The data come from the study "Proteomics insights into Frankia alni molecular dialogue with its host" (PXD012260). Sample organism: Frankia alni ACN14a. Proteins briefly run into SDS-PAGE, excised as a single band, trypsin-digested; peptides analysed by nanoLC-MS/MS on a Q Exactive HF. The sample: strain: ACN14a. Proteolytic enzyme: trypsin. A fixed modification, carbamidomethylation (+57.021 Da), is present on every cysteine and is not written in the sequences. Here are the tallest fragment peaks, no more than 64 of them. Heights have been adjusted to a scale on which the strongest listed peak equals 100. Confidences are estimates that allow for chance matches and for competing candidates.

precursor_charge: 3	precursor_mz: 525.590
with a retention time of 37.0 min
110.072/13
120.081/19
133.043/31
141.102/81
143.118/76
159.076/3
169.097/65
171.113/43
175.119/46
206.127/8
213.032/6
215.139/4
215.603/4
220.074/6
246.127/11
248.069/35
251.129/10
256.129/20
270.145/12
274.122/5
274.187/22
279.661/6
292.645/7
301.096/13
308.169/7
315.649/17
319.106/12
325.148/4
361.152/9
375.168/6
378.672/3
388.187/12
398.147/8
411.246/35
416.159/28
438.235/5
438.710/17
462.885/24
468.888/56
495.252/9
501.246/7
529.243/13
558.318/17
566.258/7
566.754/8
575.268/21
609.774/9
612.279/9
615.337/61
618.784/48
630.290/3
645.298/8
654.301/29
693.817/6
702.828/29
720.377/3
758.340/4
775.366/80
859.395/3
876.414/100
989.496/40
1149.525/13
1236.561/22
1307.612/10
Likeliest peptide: VAPASCLTCGFHVR (99%)
Modified residues: only the fixed ones
Calculated monoisotopic mass: 1573.7494 Da
Backbone bonds with an ion: 12 of 13
Species: Frankia alni
Labelled peaks: y7 (876.414) | int. AP-CO (141.102) | y6 (775.366) | a2 (143.118) | int. AP (169.097) | y5 (615.337) | y12 3+ (468.888) | y10 2+ (618.784) | y1 (175.119) | b2 (171.113) | y8 (989.496) | int. SC (248.069) | y3 (411.246) | C(cam) immonium (133.043) | y12 2+ (702.828) | y11 2+ (654.301) | int. PASC (416.159) | y2 (274.187) | y10 (1236.561) | y9 2+ (575.268) | int. PAS (256.129) | F immonium (120.081) | y7 2+ (438.710) | y4 (558.318) | int. PASCL (529.243) | y9 (1149.525) | H immonium (110.072) | int. ASC-H2O (301.096) | int. ASC (319.106) | y6 2+ (388.187) | int. CL-CO (246.127) | y8 2+ (495.252) | y10-H2O 2+ (609.774) | int. SCL (361.152) | y3 2+ (206.127) | y11-H2O 2+ (645.298) | y9-NH3 2+ (566.754) | y5 2+ (308.169) | y9-H2O 2+ (566.258) | int. SC-CO (220.074) | int. CLT (375.168) | y4 2+ (279.661) | y12-H2O 2+ (693.817) | int. CL (274.122) | y6-NH3 (758.340) | int. LT (215.139) | int. PASCLT (630.290) | int. AS (159.076) | y7-NH3 (859.395)